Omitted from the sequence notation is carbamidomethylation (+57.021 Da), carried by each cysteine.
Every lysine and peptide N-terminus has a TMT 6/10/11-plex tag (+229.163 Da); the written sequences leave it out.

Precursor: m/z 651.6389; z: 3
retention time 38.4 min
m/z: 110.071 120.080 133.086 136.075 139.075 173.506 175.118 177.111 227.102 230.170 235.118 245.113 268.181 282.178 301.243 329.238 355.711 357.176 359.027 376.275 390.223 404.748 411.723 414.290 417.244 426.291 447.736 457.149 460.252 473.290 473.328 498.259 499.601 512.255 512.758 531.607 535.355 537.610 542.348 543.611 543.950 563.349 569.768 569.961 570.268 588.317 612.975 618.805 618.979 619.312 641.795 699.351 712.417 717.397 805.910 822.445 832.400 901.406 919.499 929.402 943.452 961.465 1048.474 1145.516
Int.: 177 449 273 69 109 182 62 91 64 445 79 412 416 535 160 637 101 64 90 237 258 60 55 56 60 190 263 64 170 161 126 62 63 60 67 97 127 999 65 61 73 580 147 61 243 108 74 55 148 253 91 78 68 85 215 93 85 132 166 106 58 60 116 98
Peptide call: VPHFS(+79.97)DEDKDPE
Confidence: 99%
Mods: phosphorylation on S5 | Chemical formula: C77[13C]8H128N17[15N]2O31P | Mass error: -1.1 ppm | Backbone bonds with an ion: 7 of 11 | From protein: Neuroendocrine protein 7B2 (SCG5, P05408) | Protein positions: 201-212 | Observed mass: 1951.895 Da | Specificity: one end was not made by the enzyme | Order not shown by the fragments: S5-D6, E7-D8, K9-D10, P11-E12
Fragment annotation: imm(H) (110.071), imm(F) (120.080), y2-H2O+ (227.102), intact tag (230.170), internal-PH (235.118), y2+ (245.113), b3++ (282.178), a1+ (301.243), b1+ (329.238), b4++ (355.711), b5-H3PO4++ (390.223), b2+ (426.291), b6-H3PO4++ (447.736), internal-DK (473.290), b7-H3PO4++ (512.255), b7-H3PO4++ 13C (512.758), a3+ (535.355), b3+ (563.349), b8-H3PO4++ (569.768), internal-DKD (588.317), precursor-H3PO4+++ (618.979), precursor-H3PO4+++ 13C (619.312), y4+ (717.397), b10-H3PO4++ (805.910), y6-H2O+ (943.452), y6+ (961.465), y8-H3PO4+ (1145.516)

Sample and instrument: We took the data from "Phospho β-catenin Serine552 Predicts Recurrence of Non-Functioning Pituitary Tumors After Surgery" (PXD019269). The sample is from Homo sapiens. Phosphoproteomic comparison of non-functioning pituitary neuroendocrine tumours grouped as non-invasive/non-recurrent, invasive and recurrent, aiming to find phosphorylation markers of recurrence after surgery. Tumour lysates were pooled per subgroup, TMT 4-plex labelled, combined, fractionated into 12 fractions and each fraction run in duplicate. Sample details: material: pituitary tumour tissue; clinical group: non-functioning pituitary tumour; extract: TiO2 phosphopeptide enrichment; tmt channels: non-invasive/non-recurrent (126), invasive (127, 129), recurrent (130); fraction: bRPLC fraction 12. The peptides come from proteins digested with trypsin. MS2 spectra: HCD, acquired on LTQ Orbitrap.